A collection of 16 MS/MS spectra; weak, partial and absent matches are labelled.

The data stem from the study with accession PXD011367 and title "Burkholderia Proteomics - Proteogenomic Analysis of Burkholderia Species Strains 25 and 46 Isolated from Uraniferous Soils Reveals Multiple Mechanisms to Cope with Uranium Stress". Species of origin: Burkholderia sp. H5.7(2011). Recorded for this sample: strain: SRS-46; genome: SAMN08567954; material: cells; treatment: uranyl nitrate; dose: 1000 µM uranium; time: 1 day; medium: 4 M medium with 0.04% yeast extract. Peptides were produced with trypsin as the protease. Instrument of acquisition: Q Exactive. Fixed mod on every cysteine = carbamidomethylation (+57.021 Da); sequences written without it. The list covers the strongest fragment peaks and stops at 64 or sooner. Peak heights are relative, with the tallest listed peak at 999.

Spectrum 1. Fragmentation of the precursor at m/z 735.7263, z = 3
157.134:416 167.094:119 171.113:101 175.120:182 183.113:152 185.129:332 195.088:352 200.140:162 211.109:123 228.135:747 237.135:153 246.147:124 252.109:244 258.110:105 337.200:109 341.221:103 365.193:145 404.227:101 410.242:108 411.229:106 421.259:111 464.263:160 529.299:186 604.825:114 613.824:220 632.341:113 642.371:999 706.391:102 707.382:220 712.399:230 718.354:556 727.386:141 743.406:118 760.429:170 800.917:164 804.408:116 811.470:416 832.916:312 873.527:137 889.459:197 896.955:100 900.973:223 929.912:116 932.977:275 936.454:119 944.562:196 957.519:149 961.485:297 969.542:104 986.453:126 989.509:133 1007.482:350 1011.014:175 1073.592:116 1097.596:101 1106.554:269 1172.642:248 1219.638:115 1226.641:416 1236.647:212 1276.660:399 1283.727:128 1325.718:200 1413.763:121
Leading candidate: LNLSLGFSHPVVHQM[Oxidation]PEGVK
Reliability: probable
Modified residues: oxidation on M15
Error: +7.2 ppm
Share of listed intensity explained: 26%
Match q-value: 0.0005
Residues whose order the peaks leave open: L1-N2, F7-H9, P10-M15, P16-K20
Ions assigned:
a2: 200.140
b2-NH3: 211.109
b2: 228.135
b3: 341.221
b4-H2O: 410.242
b4-NH3: 411.229
y5: 529.299
y15-CH4SO²⁺: 800.917
y14²⁺: 804.408
y15²⁺: 832.916
y16²⁺: 889.459
y17-CH4SO²⁺: 900.973
y17²⁺: 932.977
y18-CH4SO²⁺: 957.519
y18²⁺: 989.509
y11-CH4SO: 1172.642
y11: 1236.647
Probably mixed in: GHGLVADDAVDFVR (2+, m/z 735.87): y1 175.120, b2 195.088, b3 252.109, b4 365.193, y3 421.259, b5 464.263, y6 706.391, y9 1007.482, y10 1106.554, y11 1219.638, y12 1276.660

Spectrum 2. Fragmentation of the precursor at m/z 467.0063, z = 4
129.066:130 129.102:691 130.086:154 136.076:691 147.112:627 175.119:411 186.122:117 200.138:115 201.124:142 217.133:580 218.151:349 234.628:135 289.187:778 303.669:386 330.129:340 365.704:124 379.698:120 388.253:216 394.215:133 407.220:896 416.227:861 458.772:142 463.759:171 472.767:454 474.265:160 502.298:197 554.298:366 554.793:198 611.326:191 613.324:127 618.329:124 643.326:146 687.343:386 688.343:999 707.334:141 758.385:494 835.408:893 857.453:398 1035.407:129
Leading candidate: TGHALLHTLYQQNVAAK
Reliability: confident
Modified residues: none
Error: +0.3 ppm
Share of listed intensity explained: 52%
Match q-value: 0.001
Residues whose order the peaks leave open: T1-H7
Ions assigned:
y1-H2O: 129.102
y1-NH3: 130.086
Y immonium: 136.076
y1: 147.112
y2-H2O: 200.138
y2-NH3: 201.124
y2: 218.151
y3: 289.187
b7²⁺: 365.704
y4: 388.253
b8-H2O²⁺: 407.220
b8²⁺: 416.227
b9-H2O²⁺: 463.759
b9²⁺: 472.767
y5: 502.298
b10²⁺: 554.298
y6-NH3: 613.324
b11²⁺: 618.329

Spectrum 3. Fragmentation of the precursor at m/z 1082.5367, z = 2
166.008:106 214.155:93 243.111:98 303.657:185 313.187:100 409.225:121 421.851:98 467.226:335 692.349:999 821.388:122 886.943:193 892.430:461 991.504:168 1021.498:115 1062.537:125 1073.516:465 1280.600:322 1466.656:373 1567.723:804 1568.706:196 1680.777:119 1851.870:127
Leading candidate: QLANGITGESMAVAEPWYAR
Reliability: confident
Modified residues: none
Error: +7.8 ppm
Share of listed intensity explained: 84%
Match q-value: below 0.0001
Residues whose order the peaks leave open: Q1-A3, N4-G5, G8-E9, S10-M11, P16-W17, Y18-R20
Ions assigned:
a2: 214.155
int ANG: 243.111
b3: 313.187
y3: 409.225
b5-NH3: 467.226
y5: 692.349
y6: 821.388
y7: 892.430
y8: 991.504
y9: 1062.537
p-H2O²⁺: 1073.516
y11: 1280.600
y13: 1466.656
y14: 1567.723
y15: 1680.777
y17: 1851.870

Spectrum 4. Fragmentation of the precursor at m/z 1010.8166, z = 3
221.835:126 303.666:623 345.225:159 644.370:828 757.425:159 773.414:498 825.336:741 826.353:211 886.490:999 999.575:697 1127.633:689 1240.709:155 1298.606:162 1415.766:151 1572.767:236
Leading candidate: SEQHNTQPDNSSYGASSIQILEGLEAVR
Reliability: probable
Modified residues: none
Error: -1.5 ppm
Share of listed intensity explained: 74%
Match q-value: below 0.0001
Residues whose order the peaks leave open: S1-Q7, P8-S17, G23-E25, A26-R28
Ions assigned:
y3: 345.225
y6: 644.370
y7: 773.414
b7: 825.336
y8: 886.490
y9: 999.575
y10: 1127.633
y11: 1240.709

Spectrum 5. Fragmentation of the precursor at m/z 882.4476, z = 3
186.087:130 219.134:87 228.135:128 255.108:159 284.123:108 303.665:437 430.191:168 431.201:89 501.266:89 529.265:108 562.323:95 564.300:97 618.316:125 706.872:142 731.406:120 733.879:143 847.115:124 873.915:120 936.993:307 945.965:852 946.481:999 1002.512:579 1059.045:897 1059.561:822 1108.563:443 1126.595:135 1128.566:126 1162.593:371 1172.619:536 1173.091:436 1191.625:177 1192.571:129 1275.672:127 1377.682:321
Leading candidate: DSVGAVILGEYEHISEGDIVKTTGR
Reliability: probable
Modified residues: none
Error: -5.1 ppm
Share of listed intensity explained: 48%
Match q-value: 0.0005
Residues whose order the peaks leave open: D1-V3, G4-A5, G9-E12, S15-V20, K21-R25
Ions assigned:
int VGA: 228.135
b3-H2O: 284.123
b5: 430.191
a6: 501.266
b6: 529.265
y5: 562.323
y13²⁺: 706.872
y17²⁺: 945.965
y18²⁺: 1002.512
y19²⁺: 1059.045
y20²⁺: 1108.563
y11: 1162.593
y22²⁺: 1172.619
y12: 1275.672

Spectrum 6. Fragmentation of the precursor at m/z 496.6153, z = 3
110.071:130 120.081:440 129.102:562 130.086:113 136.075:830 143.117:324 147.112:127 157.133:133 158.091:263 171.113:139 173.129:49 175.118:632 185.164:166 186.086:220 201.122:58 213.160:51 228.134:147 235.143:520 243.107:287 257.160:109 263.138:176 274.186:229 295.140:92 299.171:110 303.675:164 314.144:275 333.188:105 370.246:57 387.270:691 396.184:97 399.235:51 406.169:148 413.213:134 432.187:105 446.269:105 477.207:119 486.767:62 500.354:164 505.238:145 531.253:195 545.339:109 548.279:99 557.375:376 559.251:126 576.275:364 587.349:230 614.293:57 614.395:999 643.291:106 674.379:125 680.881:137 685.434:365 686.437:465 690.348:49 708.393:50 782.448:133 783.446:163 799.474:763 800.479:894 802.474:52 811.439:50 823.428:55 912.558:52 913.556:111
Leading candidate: VYGGQAINAGGIIVR
Reliability: confident
Modified residues: none
Error: -1.0 ppm
Share of listed intensity explained: 62%
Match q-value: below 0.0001
Residues whose order the peaks leave open: V1-Y2, G3-Q5
Ions assigned:
Y immonium: 136.075
int GI-CO: 143.117
y1-NH3: 158.091
int GI: 171.113
y1: 175.118
int IV-CO: 185.164
int GQ: 186.086
int IV: 213.160
int IN: 228.134
a2: 235.143
int GGQ: 243.107
y2-NH3: 257.160
b2: 263.138
y2: 274.186
int AIN: 299.171
int GGQA: 314.144
y3-NH3: 370.246
y3: 387.270
int YGGQ: 406.169
y4: 500.354
b5: 505.238
a6: 548.279
y5: 557.375
b6-NH3: 559.251
b6: 576.275
y6: 614.395
y7: 685.434
y8-NH3: 782.448
y8: 799.474
y9: 912.558
Probably mixed in: KSLNEIKEVLASR (3+, m/z 496.29): y3 333.188, y4 446.269, y5 545.339, y6 674.379, y7 802.474

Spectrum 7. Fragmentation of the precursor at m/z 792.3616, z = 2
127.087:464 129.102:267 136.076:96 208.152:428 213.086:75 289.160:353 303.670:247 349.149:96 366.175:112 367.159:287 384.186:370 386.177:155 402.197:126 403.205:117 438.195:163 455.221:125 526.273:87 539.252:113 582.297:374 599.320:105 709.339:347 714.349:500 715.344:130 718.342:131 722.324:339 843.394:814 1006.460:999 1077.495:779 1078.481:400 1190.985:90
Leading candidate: WGTAQM[Oxidation]APYAMANR
Reliability: possible
Other possibilities: WGTAQMAPYAM[Oxidation]ANR (unlikely)
Positional isomers that this scan does not fully resolve.
Ions assigned for the first candidate:
Y immonium: 136.076
y2: 289.160

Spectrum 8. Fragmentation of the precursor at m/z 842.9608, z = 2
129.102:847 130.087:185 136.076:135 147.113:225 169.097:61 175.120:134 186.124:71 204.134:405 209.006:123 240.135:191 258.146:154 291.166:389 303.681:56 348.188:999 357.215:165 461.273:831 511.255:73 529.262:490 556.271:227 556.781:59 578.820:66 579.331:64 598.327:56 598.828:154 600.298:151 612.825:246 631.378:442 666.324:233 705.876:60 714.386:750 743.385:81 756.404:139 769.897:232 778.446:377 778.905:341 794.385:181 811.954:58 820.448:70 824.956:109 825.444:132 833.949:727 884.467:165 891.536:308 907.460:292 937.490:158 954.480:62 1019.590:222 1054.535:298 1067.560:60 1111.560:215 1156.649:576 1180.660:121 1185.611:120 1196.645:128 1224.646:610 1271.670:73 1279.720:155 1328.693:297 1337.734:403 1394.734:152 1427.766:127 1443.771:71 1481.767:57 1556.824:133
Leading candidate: KEVGDHQLFGILGSGK
Reliability: confident
Modified residues: none
Error: +7.5 ppm
Share of listed intensity explained: 84%
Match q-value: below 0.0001
Residues whose order the peaks leave open: none
Ions assigned:
y1-H2O: 129.102
y1-NH3: 130.087
y1: 147.113
y2-H2O: 186.124
y2: 204.134
b2-H2O: 240.135
b2: 258.146
y3: 291.166
y4: 348.188
b3: 357.215
y5: 461.273
b5-H2O: 511.255
b5: 529.262
b10²⁺: 556.271
y11²⁺: 578.820
b11²⁺: 612.825
y7: 631.378
b6: 666.324
y14-NH3²⁺: 705.876
y14²⁺: 714.386
b15²⁺: 769.897
y8: 778.446
y15²⁺: 778.905
b7: 794.385
p-H2O²⁺: 833.949
y9: 891.536
b8: 907.460
y10: 1019.590
b9: 1054.535
b10: 1111.560
y11: 1156.649
a11: 1196.645
b11: 1224.646
y12: 1271.670
y13: 1328.693
b12: 1337.734
b13: 1394.734
y14: 1427.766
b14: 1481.767
y15: 1556.824

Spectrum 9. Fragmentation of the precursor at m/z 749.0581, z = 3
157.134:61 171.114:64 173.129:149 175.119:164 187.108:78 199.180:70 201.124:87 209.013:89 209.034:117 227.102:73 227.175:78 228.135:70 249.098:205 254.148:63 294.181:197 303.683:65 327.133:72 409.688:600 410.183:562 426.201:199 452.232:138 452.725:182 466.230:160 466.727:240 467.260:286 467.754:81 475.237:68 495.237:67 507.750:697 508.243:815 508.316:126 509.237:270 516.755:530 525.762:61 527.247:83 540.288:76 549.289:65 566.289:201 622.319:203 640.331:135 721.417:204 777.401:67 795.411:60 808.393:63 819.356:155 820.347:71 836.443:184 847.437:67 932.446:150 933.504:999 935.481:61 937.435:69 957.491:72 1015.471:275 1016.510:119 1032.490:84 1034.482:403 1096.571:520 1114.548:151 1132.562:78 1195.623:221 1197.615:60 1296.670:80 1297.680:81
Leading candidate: QHFTHANLTVYPDNVTIFK
Reliability: probable
Modified residues: none
Error: +8.8 ppm
Share of listed intensity explained: 57%
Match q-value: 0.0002
Residues whose order the peaks leave open: Q1-L8, N14-V15, T16-I17, F18-K19
Ions assigned:
int TV-CO: 173.129
int TV: 201.124
int NL: 228.135
b2-NH3: 249.098
y2: 294.181
b7-H2O²⁺: 409.688
b7-NH3²⁺: 410.183
int PDNV: 426.201
b8-H2O²⁺: 466.230
b8-NH3²⁺: 466.727
y8²⁺: 467.260
b8²⁺: 475.237
y4: 508.316
b9-H2O²⁺: 516.755
b9²⁺: 525.762
int PDNVT: 527.247
b10-H2O²⁺: 566.289
y11-NH3²⁺: 640.331
y6: 721.417
b7-NH3: 819.356
y7: 836.443
b8-NH3: 932.446
y8: 933.504
b9-H2O: 1032.490
y9: 1096.571
b10-NH3: 1132.562
y10: 1195.623
y11: 1296.670
y11 iso1: 1297.680

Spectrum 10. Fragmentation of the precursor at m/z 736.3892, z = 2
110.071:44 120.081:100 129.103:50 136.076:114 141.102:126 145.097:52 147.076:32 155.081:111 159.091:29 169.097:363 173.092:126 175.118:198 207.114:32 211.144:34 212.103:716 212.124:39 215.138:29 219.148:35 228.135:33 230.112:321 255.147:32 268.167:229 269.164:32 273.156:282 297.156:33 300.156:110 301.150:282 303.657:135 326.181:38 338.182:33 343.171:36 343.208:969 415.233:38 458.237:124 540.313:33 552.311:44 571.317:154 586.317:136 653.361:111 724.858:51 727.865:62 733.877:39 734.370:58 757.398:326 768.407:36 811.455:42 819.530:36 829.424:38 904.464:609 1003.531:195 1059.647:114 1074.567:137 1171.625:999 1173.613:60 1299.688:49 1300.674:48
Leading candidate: ATGAPAVFWLDPAR
Reliability: confident
Modified residues: none
Error: +1.3 ppm
Share of listed intensity explained: 82%
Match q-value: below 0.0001
Residues whose order the peaks leave open: A1-T2, P12-A13
Ions assigned:
F immonium: 120.081
int AP-CO: 141.102
a2: 145.097
b2-H2O: 155.081
W immonium: 159.091
int AP: 169.097
b2: 173.092
y1: 175.118
b3-H2O: 212.103
b3: 230.112
int PAV: 268.167
a4: 273.156
int GAPA: 297.156
b4: 301.150
y3-NH3: 326.181
y3: 343.208
int PAVF: 415.233
y4: 458.237
y5: 571.317
y10²⁺: 586.317
p-NH3²⁺: 727.865
y6: 757.398
y7: 904.464
y8: 1003.531
y9: 1074.567
y10: 1171.625
y12: 1299.688

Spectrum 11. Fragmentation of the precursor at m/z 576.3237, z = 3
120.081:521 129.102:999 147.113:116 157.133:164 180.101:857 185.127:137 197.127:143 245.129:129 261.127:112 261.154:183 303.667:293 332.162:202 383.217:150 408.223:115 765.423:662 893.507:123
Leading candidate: LM[Oxidation]ALELFKPFIFNK
Reliability: confident
Modified residues: oxidation on M2
Error: -2.0 ppm
Share of listed intensity explained: 77%
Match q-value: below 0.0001
Residues whose order the peaks leave open: L1-M2, L4-F7, P9-I11
Ions assigned:
F immonium: 120.081
y1-H2O: 129.102
y1: 147.113
int AL-CO: 157.133
int AL: 185.127
b2-CH4SO: 197.127
int PF: 245.129
b2: 261.127
y2: 261.154
b3: 332.162
y6²⁺: 383.217
y3: 408.223
y6: 765.423
y7: 893.507

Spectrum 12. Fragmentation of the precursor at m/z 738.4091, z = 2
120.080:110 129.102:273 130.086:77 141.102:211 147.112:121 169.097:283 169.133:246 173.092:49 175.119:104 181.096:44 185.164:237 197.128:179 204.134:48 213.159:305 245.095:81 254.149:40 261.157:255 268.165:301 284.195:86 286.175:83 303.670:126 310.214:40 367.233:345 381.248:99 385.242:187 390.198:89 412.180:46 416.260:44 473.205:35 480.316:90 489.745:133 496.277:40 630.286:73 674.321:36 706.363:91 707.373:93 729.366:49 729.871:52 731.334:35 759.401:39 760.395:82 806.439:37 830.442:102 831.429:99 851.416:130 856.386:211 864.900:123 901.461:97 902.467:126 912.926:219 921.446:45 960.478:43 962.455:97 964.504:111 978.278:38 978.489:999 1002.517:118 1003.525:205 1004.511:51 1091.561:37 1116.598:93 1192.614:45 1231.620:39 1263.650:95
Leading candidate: VLATIPGEQAFTTK
Reliability: likely
Other possibilities: VIATIPGEQAFTTK (unlikely)
These differ only by I and L, which have the same mass.
Ions assigned for the first candidate:
F immonium: 120.080
y1-H2O: 129.102
y1-NH3: 130.086
y1: 147.112
a2: 185.164
b2: 213.159
int IPG: 268.165
b3: 284.195
int LAT: 286.175
b4-H2O: 367.233
b4: 385.242
int PGEQ: 412.180
b5-H2O: 480.316
y9²⁺: 489.745
y4: 496.277
int PGEQAF: 630.286
y9-H2O: 960.478
y9: 978.489
y10: 1091.561
y11: 1192.614
y12: 1263.650

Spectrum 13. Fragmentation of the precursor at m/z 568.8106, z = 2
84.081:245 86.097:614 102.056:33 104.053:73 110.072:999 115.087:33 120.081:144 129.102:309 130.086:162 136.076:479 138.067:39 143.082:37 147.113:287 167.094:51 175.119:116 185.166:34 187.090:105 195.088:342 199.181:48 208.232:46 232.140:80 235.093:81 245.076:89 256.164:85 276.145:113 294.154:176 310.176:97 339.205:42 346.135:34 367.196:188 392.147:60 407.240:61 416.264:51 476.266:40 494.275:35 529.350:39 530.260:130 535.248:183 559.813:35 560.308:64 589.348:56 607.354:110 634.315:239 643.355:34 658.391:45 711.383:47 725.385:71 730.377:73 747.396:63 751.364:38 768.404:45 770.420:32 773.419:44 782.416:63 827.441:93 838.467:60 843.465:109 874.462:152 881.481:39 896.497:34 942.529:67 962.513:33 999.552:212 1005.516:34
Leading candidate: HGVISLYGYK
Reliability: likely
Other possibilities: HGVISIYGYK (unlikely)
These differ only by I and L, which have the same mass.
Ions assigned for the first candidate:
K-NH3 immonium: 84.081
L/I immonium: 86.097
H immonium: 110.072
y1-H2O: 129.102
y1-NH3: 130.086
Y immonium: 136.076
y1: 147.113
a2: 167.094
b2: 195.088
b3-H2O: 276.145
b3: 294.154
y2: 310.176
y3: 367.196
b4: 407.240
b5-H2O: 476.266
b5: 494.275
y4: 530.260
b6-H2O: 589.348
b6: 607.354
y6: 730.377
b7: 770.420
b8: 827.441
y7: 843.465
y8: 942.529
y9: 999.552

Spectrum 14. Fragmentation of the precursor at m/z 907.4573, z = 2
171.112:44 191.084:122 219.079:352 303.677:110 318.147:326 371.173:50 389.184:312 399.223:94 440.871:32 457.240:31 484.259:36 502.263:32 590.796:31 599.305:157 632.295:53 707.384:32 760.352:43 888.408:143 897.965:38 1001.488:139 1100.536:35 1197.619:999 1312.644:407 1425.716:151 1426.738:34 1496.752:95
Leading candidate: SMVALDPVLQQAEQER
Reliability: confident
Modified residues: none
Error: -2.2 ppm
Share of listed intensity explained: 92%
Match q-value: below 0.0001
Residues whose order the peaks leave open: S1-M2, P7-V8, A12-R16
Ions assigned:
int VA: 171.112
a2: 191.084
b2: 219.079
b3: 318.147
b4-H2O: 371.173
b4: 389.184
int VALD: 399.223
b5-H2O: 484.259
b5: 502.263
y10-NH3²⁺: 590.796
y10²⁺: 599.305
y5: 632.295
y6: 760.352
y7: 888.408
y8: 1001.488
y10: 1197.619
y11: 1312.644
y12: 1425.716
y13: 1496.752

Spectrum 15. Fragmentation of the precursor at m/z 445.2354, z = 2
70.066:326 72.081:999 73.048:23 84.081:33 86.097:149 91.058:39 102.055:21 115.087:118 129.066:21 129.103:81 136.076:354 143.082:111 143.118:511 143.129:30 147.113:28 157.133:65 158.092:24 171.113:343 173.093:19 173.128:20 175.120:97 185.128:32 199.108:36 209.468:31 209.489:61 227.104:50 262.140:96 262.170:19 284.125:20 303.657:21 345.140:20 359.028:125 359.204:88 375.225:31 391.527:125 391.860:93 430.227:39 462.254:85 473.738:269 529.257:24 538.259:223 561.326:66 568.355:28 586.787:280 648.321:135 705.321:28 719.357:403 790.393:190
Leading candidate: VAAGESLDK
Reliability: confident
Modified residues: none
Error: +1.1 ppm
Share of listed intensity explained: 56%
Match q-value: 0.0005
Residues whose order the peaks leave open: G4-E5
Ions assigned:
V immonium: 72.081
K-NH3 immonium: 84.081
L/I immonium: 86.097
E immonium: 102.055
int AA-CO: 115.087
int AG: 129.066
y1-H2O: 129.103
int AA: 143.082
a2: 143.118
y1: 147.113
b2: 171.113
y2: 262.140
int AGES: 345.140
y3: 375.225
y4: 462.254
y6: 648.321
y7: 719.357
y8: 790.393

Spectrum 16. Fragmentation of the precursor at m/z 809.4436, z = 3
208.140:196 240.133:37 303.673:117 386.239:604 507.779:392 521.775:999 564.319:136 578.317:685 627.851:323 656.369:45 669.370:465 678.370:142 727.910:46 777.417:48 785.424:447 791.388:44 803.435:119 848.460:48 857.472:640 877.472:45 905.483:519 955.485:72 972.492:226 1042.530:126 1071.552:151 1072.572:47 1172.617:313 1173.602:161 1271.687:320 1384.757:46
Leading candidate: RIAYTATAGHLVTVDPSSSLPAAK
Reliability: probable
Modified residues: none
Error: +5.1 ppm
Share of listed intensity explained: 86%
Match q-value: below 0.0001
Residues whose order the peaks leave open: R1-T7, P16-S17, S18-L20, P21-K24
Ions assigned:
int PAA: 240.133
y4: 386.239
b10²⁺: 521.775
b11²⁺: 578.317
b12²⁺: 627.851
y7-NH3: 656.369
b13-H2O²⁺: 669.370
b13²⁺: 678.370
b14²⁺: 727.910
b7: 777.417
b15²⁺: 785.424
p-H2O³⁺: 803.435
b8: 848.460
y9: 857.472
b17²⁺: 877.472
b9: 905.483
y10-NH3: 955.485
y10: 972.492
b10: 1042.530
y11: 1071.552
y12: 1172.617
y13: 1271.687
y14: 1384.757